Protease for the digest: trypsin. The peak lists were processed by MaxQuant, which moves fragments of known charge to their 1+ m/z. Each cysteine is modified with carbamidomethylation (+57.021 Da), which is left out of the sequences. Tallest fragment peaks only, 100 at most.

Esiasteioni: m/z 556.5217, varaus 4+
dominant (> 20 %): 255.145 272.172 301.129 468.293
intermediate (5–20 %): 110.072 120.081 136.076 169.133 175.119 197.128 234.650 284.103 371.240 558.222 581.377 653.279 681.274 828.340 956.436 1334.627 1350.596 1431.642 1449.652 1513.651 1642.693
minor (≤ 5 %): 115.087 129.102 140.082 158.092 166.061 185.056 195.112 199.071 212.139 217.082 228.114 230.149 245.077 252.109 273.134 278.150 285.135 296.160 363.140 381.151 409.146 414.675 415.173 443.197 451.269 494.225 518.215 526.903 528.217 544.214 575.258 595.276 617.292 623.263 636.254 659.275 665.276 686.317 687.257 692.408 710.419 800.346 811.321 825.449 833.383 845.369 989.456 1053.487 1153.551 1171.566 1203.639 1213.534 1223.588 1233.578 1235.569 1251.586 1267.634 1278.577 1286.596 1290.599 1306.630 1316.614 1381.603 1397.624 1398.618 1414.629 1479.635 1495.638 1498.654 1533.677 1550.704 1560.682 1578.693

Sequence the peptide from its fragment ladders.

Precursor (4+) at m/z 556.5217: neutral mass 2222.058 Da.

y ions in order from the C-terminus, measured from water plus a proton (19.018):
y1 175.119: +156.101 = R
y2 272.172: +97.053 = P
y3 371.240: +99.068 = V
y4 468.293: +97.053 = P
y5 581.377: +113.084 = L/I
y6 710.419: +129.042 = E
y7 825.449: +115.030 = D
y 1267.634: +442.185 = unidentified residues
Last y -> MH+ (whole peptide): 955.43 = unidentified residues

We read the b series from the N-terminus, starting from a proton (1.007):
b2 301.129: +300.122 = a mass that would fit H + Y, or N + W
b3 415.173: +114.044 = N
b4 544.214: +129.041 = E
b5 681.274: +137.060 = H
b6 828.340: +147.066 = F
b7 956.436: +128.096 = K
b8 1053.487: +97.051 = P
b10 1251.586: +198.099 = a mass that would fit P + T
b11 1398.618: +147.032 = M(+15.99)
b12 1513.651: +115.033 = D
b13 1642.693: +129.042 = E

These singly charged ions give only part of the sequence: [300.122 Da]NEHFKP[198.099 Da]M[+15.9949]DELPVPR. Read L as L or I.

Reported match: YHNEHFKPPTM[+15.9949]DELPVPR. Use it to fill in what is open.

300.122 Da is YH, whose residues add up to 300.122.
198.099 Da is PT, whose residues add up to 198.100.
Total: 2222.058 Da calculated, 2222.058 Da from the precursor.

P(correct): 99%
Peak labels: y4 (468.293), y2 (272.172), y2-17 (255.145), b2 (301.129), b12 (1513.651), imm. Y (136.076), y5 (581.377), b12-64 (1449.652), imm. H (110.072), b5 (681.274), y4^2 (234.650), internal-PV-28 (169.133), y1 (175.119), b11-64 (1334.627), a5 (653.279), b6 (828.340), internal-PPTM[+15.9949]D (558.222), internal-PV (197.128), b7 (956.436), b13 (1642.693), y3 (371.240), imm. F (120.081), a6 (800.346), a2 (273.134), b4 (544.214), b3 (415.173), internal-HNE (381.151), b10 (1251.586), internal-PPT-18 (278.150), y7 (825.449), b13-64 (1578.693), b11 (1398.618), y6 (710.419), b8 (1053.487), internal-DE (245.077), internal-PPT (296.160), y11 (1267.634), y11-64 (1203.639), b12-18 (1495.638), y10-17 (1153.551), internal-HN (252.109), y6-18 (692.408), internal-HNE-18 (363.140), y1-17 (158.092), internal-NEHF (528.217), internal-HF (285.135), b10-18^2 (617.292), b10-18 (1233.578), internal-PPTM[+15.9949] (443.197), internal-DE-28 (217.082), b11-17 (1381.603), y4-17 (451.269), a10 (1223.588), b6^2 (414.675), internal-PP (195.112), b6-17 (811.321)